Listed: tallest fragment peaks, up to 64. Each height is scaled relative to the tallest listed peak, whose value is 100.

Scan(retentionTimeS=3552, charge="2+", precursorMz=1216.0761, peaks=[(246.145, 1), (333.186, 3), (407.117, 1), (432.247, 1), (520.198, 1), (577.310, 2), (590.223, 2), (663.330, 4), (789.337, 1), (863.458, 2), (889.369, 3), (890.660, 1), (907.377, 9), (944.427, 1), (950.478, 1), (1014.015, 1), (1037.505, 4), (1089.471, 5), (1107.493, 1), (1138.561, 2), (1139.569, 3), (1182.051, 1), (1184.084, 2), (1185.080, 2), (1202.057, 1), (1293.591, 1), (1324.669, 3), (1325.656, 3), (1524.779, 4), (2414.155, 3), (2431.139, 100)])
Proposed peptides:
1) M(ox)SGDLSSNVTVSVTSSSISSGVASR 90%
Mods: oxidation on M1
Share of listed intensity explained: 89%
Bonds covered: 11 of 24
Protein: Keratin 2 (KRT2, G3MZ71)
Position in protein: 491-515
Measured neutral mass: 2430.138 Da
Order taken from the database: M1-D4, S6-V9, T10-V11, S12-V13, S17-I18, S19-G21, A23-R25
Fragment annotation: 333.186 is y3 +ASR | 432.247 is y4 +V | 663.330 is y7 +SSG | 863.458 is y9 +SI | 950.478 is y10 +S | 1037.505 is y11 +S | 1138.561 is y12 +T | 1324.669 is y14 +SV | 1524.779 is y16 +TV | 407.117 is b4 | 520.198 is b5 +L | 907.377 is b9 | 1107.493 is b11 +TV | 1293.591 is b13 +SV | 889.369 is b9-H2O | 944.427 is b10-CH4SO | 1089.471 is b11-H2O | 1184.084 is precursor-CH4SO^2+ | 2431.139 is precursor | 1139.569 is y12 iso1

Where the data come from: The sample comes from Bos taurus. Conditions of this sample: strain: Holstein (donor dams); material: pooled embryos; setting: developed in vivo; time: blastocyst. Digestion of the proteins employed trypsin. For these measurements the instrument was timsTOF Pro.